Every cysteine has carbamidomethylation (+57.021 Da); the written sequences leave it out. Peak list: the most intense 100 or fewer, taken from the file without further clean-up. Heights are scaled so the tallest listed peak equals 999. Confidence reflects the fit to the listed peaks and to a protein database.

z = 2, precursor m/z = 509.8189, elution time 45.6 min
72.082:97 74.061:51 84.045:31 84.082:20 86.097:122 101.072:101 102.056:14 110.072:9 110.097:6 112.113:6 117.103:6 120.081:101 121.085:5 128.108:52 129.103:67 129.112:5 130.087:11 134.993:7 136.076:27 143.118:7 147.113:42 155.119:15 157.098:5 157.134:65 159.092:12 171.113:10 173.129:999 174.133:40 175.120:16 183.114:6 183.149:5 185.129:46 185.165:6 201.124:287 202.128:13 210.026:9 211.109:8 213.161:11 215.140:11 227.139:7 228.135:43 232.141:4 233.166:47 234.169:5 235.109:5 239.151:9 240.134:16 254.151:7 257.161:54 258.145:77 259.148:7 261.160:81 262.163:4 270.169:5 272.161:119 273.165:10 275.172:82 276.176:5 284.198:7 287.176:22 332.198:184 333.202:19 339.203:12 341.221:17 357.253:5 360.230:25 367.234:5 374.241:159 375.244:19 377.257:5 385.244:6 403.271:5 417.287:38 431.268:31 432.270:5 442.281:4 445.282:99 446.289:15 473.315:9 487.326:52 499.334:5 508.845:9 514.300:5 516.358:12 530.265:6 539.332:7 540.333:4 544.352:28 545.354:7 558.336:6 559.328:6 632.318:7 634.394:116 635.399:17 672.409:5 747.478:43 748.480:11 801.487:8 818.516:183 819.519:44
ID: TVAIFIVQK - confident, 99%
PTMs: none
Chemical formula: C49H83N11O12
Calculated monoisotopic mass: 1017.6223 Da
Precursor mass error: +1.0 ppm
Intensity explained: 89%
Cleavages seen: 7 of 8
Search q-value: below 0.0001
Protein match: Uncharacterized protein (FUG_LOCUS306131, A0A2H3GWD6)
Precursor neutral mass: 1017.623 Da
Peak annotations: 147.113 [y1] | 275.172 [y2] | 374.241 [y3] | 487.326 [y4] | 634.394 [y5] | 747.478 [y6] | 818.516 [y7] | 201.124 [b2] | 272.161 [b3] | 385.244 [b4] | 129.103 [y1-18] | 130.087 [y1-17] | 257.161 [y2-18] | 258.145 [y2-17] | 801.487 [y7-17] | 183.114 [b2-18] | 254.151 [b3-18] | 367.234 [b4-18] | 514.300 [b5-18] | 74.061 [a1] | 173.129 [a2] | 357.253 [a4] | 143.118 [VA-28 internal] | 157.134 [AI-28 internal] | 171.113 [VA internal] | 185.129 [AI internal] | 185.165 [IV-28 internal] | 213.161 [IV internal] | 228.135 [VQ internal] | 233.166 [IF-28 internal] | 261.160 [IF internal] | 284.198 [VAI internal] | 332.198 [AIF internal] | 341.221 [IVQ internal] | 360.230 [FIV internal] | 431.268 [VAIF internal] | 445.282 [AIFI internal] | 473.315 [IFIV internal] | 72.082 [imm. V] | 84.045 [imm. Q-17] | 84.082 [imm. K-17] | 86.097 [imm. L/I] | 101.072 [imm. Q] | 120.081 [imm. F] | 121.085 [imm. F M+1] | 174.133 [a2 M+1] | 202.128 [b2 M+1] | 234.169 [IF-28 internal M+1] | 259.148 [y2-17 M+1] | 262.163 [IF internal M+1] | 273.165 [b3 M+1] | 276.176 [y2 M+1] | 333.202 [AIF internal M+1] | 375.244 [y3 M+1] | 432.270 [VAIF internal M+1] | 446.289 [AIFI internal M+1] | 635.399 [y5 M+1] | 748.480 [y6 M+1] | 819.519 [y7 M+1]

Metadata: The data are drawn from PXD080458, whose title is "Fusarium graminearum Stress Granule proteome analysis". Sample: Fusarium graminearum. The sample: extract: stress granule-enriched fraction. Digestion protease: trypsin. Data acquired on Q Exactive.